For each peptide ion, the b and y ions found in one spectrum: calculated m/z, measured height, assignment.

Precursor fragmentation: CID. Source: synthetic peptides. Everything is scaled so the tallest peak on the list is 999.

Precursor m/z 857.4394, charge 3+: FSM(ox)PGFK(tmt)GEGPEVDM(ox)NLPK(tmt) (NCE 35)
376.276 160 y1
382.143 20 b3
473.328 999 y2
520.775 10 b7^2
531.297 30 y7^2
536.217 20 b5
549.286 10 b8^2
586.413 140 y3
595.818 20 y8^2
613.807 60 b9^2
642.318 30 b10^2
644.344 100 y9^2
672.855 130 y10^2
683.286 40 b6
690.845 90 b11^2
700.456 180 y4
755.366 100 b12^2
765.887 110 y12^2
804.900 250 b13^2
847.491 160 y5
862.414 20 b14^2
935.931 60 b15^2
944.516 180 y13^2
962.518 220 y6
992.953 100 b16^2
1018.050 280 y14^2
1040.544 390 b7
1046.561 30 y15^2
1049.495 669 b17^2
1061.586 60 y7
1095.088 639 y16^2
1097.565 40 b8
1098.021 70 b18^2
1168.605 30 y17^2
1190.629 20 y8
1226.608 100 b9
1283.629 60 b10
1287.682 20 y9
1344.703 40 y10
1509.724 10 b12
1530.767 10 y12
1608.793 20 b13
1723.820 10 b14

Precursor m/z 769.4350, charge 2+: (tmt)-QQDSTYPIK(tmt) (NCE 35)
358.229 140 b1
375.242 30 y4^2
376.276 350 y1
486.287 100 b2
489.360 30 y2
586.413 819 y3
601.314 999 b3
688.346 100 b4
749.476 210 y4
789.394 180 b5
850.524 80 y5
937.556 879 y6
952.457 450 b6
1049.510 40 b7
1052.583 120 y7
1162.594 270 b8
1180.641 160 y8

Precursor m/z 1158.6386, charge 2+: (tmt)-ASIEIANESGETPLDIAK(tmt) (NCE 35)
376.276 220 y1
388.239 130 b2
447.313 260 y2
501.323 190 b3
560.397 819 y3
630.366 879 b4
675.424 180 y4
743.450 589 b5
788.508 30 y5
814.487 460 b6
885.561 999 y6
928.530 290 b7
986.608 480 y7
1057.573 639 b8
1115.651 110 y8
1144.605 160 b9
1172.672 250 y9
1201.626 90 b10
1259.704 579 y10
1330.669 490 b11
1388.747 220 y11
1431.716 539 b12
1502.790 380 y12
1573.827 549 y13
1641.853 130 b14
1686.911 260 y14
1756.880 599 b15
1815.954 150 y15
1869.964 150 b16
1929.038 40 y16
1941.001 170 b17